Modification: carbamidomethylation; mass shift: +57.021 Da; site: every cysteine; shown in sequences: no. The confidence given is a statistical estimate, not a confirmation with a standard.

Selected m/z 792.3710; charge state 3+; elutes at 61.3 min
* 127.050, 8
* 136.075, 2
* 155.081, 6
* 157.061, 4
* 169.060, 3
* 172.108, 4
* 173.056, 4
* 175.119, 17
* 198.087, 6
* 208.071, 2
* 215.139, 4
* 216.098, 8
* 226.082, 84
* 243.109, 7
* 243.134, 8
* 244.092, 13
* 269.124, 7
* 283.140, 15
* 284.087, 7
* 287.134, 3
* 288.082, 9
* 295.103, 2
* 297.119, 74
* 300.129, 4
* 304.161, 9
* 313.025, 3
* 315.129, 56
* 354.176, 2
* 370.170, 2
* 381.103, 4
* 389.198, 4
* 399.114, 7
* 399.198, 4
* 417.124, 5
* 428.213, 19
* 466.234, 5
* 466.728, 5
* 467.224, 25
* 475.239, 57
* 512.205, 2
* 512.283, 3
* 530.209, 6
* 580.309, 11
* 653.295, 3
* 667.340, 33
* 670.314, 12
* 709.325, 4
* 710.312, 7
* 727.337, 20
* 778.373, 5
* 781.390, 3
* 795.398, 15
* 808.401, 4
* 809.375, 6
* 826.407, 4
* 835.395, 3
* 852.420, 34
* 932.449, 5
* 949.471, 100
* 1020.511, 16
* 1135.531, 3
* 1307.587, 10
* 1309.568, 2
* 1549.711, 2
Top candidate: (ac)-GGSALNQGVLEGDDAPGQSLYER (99%)
PTMs: acetylation on the N-terminus; Formula: C99H155N29O39; Calculated mass: 2374.1037 Da; Mass error: -5.3 ppm; Matched intensity: 91%; Bonds covered: 18 of 22
Annotation: y8 (949.471), b3-18 (226.082), b4-18 (297.119), y8^2 (475.239), b4 (315.129), y7 (852.420), y5 (667.340), y3 (467.224), b8 (727.337), b5 (428.213), y1 (175.119), y9 (1020.511), int. PGQ (283.140), y6 (795.398), b3 (244.092), b7 (670.314), y4 (580.309), y12 (1307.587), y2 (304.161), int. GDD (288.082), int. LE (243.134), a3 (216.098), b8-17 (710.312), int. NQ (243.109), b9-17 (809.375), int. PG (155.081), int. EGDD (417.124), y8-17^2 (466.728), y8-18^2 (466.234), y6-17 (778.373), y8-17 (932.449), b9 (826.407), int. NQG (300.129), int. LE-28 (215.139), int. GD (173.056), b9-18 (808.401), y6-18^2 (389.198), b8-18 (709.325), b2 (157.061), int. NQGV (399.198), y7-17 (835.395), y10 (1135.531), y2-17 (287.134), int. PGQS (370.170), y14 (1549.711), int. APGQ (354.176), immonium Y (136.075)

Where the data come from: Sample source (organism): Homo sapiens. The protease used was trypsin. Fragmentation by HCD.